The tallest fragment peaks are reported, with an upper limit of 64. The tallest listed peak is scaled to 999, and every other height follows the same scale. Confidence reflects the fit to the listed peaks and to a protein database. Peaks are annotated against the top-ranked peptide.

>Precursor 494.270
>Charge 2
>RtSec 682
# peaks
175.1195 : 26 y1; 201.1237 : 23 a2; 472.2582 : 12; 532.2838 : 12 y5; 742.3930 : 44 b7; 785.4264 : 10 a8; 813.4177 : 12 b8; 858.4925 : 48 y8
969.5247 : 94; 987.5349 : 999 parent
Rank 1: EVARQGTAR - high
Molecular formula: C39H70N16O14
Explained intensity: 92%
Cleavages seen: 4 of 8
Organism: Homo sapiens

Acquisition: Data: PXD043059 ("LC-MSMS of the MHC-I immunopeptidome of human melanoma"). The specimen is from Homo sapiens. The sample: extract: MHC class I immunoprecipitated peptides. Was there a digestion step? No, the peptides were measured without protease treatment. Tandem mass spectra were obtained on orbitrap.